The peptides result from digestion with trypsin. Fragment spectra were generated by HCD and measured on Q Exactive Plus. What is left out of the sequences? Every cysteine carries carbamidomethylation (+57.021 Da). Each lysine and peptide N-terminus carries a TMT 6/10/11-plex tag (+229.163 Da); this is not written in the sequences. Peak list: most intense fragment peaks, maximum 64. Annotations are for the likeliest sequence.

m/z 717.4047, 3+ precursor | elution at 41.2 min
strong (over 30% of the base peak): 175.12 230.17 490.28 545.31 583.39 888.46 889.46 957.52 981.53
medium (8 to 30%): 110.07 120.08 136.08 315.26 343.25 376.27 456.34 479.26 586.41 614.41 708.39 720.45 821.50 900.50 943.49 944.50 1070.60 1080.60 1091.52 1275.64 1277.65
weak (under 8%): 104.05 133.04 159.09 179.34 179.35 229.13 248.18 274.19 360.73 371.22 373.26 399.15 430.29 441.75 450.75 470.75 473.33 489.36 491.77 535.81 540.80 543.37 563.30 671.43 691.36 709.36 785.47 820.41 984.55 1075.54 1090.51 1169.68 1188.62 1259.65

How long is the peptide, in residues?
It contains 18 residues.

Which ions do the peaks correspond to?
175.12 y1+
274.19 y2+
373.26 y3+
583.39 y5+
720.45 y6+
360.73 y6++
821.50 y7+
981.53 y8+
1080.60 y9+
540.80 y9++
343.25 b1+
456.34 b2+
543.37 b3+
614.41 b4+
671.43 b5+
785.47 b6+
900.50 b7+
957.52 b8+
1070.60 b9+
1169.68 b10+
315.26 a1+
586.41 a4+
110.07 imm H
133.04 imm C(cam)
230.17 cleaved tag

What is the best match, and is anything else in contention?
LLSAGNDGLVCTHPLVVR (very high)

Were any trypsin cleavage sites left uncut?
Count: 0.

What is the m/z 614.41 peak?
m/z 614.41 represents b4+, namely the first 4 residues (LLSA), charge 1+.

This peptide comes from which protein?
DUF362 domain-containing protein (E8L03_14505, A0ABX6NHE7), residues 52 to 69; the same sequence is also encoded elsewhere (other genes: 1).

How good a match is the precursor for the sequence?
The theoretical m/z is 717.4033, which gives an error of +2.0 ppm.